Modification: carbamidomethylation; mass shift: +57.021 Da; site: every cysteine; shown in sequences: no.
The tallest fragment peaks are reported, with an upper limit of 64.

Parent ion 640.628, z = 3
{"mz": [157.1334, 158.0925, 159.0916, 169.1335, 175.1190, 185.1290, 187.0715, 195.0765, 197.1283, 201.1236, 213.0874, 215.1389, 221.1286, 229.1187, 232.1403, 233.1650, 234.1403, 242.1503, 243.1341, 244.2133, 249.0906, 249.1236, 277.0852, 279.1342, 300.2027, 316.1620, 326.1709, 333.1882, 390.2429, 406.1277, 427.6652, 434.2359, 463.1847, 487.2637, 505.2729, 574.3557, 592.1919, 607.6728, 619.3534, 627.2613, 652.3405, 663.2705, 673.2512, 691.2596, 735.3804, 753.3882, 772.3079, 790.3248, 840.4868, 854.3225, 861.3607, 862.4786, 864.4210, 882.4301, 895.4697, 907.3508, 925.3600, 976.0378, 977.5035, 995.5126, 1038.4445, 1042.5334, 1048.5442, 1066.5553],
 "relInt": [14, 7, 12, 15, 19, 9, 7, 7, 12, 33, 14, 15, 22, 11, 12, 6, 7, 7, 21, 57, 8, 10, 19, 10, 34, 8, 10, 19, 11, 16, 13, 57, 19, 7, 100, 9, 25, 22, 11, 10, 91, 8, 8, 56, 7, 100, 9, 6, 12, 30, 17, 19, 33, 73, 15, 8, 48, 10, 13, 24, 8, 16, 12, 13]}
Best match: M(ox)EEGEVYALETFATTGR
Estimated confidence: 99%
Not ruled out: none close
Modified residues: oxidation on M1; Intensity explained: 74%; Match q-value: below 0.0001; Taxon: Entamoeba histolytica; Observed mass: 1918.862 Da
Explained peaks:
mz,ion
175.1190,y1
232.1403,y2
333.1882,y3
434.2359,y4
505.2729,y5
652.3405,y6
753.3882,y7
882.4301,y8
995.5126,y9
1066.5553,y10
277.0852,b2
406.1277,b3
592.1919,b5
691.2596,b6
854.3225,b7
925.3600,b8
1038.4445,b9
158.0925,y1-17
316.1620,y3-17
487.2637,y5-18
735.3804,y7-18
864.4210,y8-18
977.5035,y9-18
1048.5442,y10-18
213.0874,b2-64
627.2613,b6-64
673.2512,b6-18
790.3248,b7-64
861.3607,b8-64
907.3508,b8-18
249.0906,a2
157.1334,internal AL-28
185.1290,internal AL
187.0715,internal EG
201.1236,internal EV-28
215.1389,internal LE-28
221.1286,internal TF-28
229.1187,internal EV
243.1341,internal LE
249.1236,internal TF

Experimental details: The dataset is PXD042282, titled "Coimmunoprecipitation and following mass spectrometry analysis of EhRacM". Origin (species): Entamoeba histolytica HM-1:IMSS. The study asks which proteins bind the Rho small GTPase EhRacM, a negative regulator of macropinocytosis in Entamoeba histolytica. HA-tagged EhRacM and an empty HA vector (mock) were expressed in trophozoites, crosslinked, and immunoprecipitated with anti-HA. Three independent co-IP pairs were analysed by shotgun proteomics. Experimental condition: strain: HM-1:IMSS; material: trophozoites; genotype: empty vector (pEhEx-HA mock); treatment: DSP crosslinking; medium: BIS medium; extract: anti-HA co-immunoprecipitation eluate. Peptides were generated by digestion with trypsin. For these measurements the instrument was Orbitrap Fusion Lumos.